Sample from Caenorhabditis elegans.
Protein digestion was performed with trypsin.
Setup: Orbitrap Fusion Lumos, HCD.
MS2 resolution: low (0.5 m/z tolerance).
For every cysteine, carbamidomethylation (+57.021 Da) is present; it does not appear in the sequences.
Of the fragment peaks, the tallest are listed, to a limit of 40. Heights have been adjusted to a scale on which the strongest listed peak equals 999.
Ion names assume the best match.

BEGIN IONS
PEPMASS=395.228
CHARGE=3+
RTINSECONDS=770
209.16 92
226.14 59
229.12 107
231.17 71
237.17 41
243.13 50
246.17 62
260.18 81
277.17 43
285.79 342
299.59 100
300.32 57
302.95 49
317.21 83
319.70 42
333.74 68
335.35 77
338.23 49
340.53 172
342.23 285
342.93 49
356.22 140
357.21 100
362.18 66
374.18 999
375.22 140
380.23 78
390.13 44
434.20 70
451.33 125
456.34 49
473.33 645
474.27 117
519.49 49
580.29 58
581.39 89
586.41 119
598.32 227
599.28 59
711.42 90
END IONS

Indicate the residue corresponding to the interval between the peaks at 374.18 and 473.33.
A difference of 99.15 is observed; it matches valine (V), residue mass 99.07.

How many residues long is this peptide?
The peptide has 11 residues.

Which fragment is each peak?
229.12 y2-NH3 | 237.17 y5++ | 243.13 b2 | 246.17 y2 | 299.59 b5++ | 317.21 y3 | 356.22 b6++ or y4-H2O | 362.18 b3-H2O | 374.18 y4 | 375.22 y4 13C | 380.23 b3 | 451.33 b4 | 473.33 y5 | 474.27 y5 13C | 580.29 b5-H2O | 586.41 y6 | 598.32 b5 | 599.28 b5 13C | 711.42 b6

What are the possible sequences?
NKHAFIVGAAR, 99%

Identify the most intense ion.
The signal at m/z 374.18 is annotated y4: the last 4 residues (GAAR), charge 1+.